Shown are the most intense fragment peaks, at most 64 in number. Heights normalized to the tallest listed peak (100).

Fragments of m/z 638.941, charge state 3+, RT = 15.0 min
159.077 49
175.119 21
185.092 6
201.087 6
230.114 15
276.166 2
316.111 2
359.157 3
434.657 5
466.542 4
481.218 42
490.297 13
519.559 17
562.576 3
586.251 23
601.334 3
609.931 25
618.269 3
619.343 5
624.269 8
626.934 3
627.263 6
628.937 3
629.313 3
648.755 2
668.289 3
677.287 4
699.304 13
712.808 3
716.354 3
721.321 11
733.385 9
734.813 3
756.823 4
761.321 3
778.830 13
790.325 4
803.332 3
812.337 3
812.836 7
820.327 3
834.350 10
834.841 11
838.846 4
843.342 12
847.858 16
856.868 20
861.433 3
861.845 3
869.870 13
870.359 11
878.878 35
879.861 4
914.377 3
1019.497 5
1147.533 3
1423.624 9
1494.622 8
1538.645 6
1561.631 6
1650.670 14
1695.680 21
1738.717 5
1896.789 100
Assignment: SAAEDGAQQGTQNETLTR + a calcium ion in place of two protons (+37.947 Da) (site open) (good)
Taxon: Sordaria macrospora
Neutral mass: 1913.801 Da
Ions assigned: {"175.119": "y1", "276.166": "y2", "490.297": "y4", "619.343": "y5", "733.385": "y6", "861.433": "y7", "1019.497": "y9", "778.830": "y14++", "843.342": "y15++", "562.576": "y15+++", "878.878": "y16++", "586.251": "y16+++", "914.377": "y17++", "609.931": "y17+++", "159.077": "b2", "230.114": "b3", "359.157": "b4", "601.334": "y5-H2O", "716.354": "y6-NH3", "629.313": "y11-H2O++", "1538.645": "y14-H2O", "834.350": "y15-H2O++", "834.841": "y15-NH3++", "1738.717": "y16-H2O", "869.870": "y16-H2O++", "870.359": "y16-NH3++"}

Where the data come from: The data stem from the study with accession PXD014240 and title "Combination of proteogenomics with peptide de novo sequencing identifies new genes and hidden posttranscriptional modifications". Sample from Sordaria macrospora. Proteogenomics study refining the genome annotation of the model fungus Sordaria macrospora by combining database searches, six-frame translation and de novo peptide sequencing. Wild-type mycelium was grown in different media (BMM, CM, SWG) and for different times (2 to 7 days) to cover developmental and physiological states, including detection of A-to-I RNA editing events. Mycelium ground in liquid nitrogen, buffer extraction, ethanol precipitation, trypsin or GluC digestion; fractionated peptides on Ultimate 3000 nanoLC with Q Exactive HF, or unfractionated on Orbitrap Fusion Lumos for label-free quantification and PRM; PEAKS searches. Conditions of this sample: strain: R19027 (wild type); genotype: wild type; genome: PRJNA391581; material: mycelium; time: 7 days; medium: BMM liquid medium; method: trypsin digestion, pH 8. Digested with trypsin.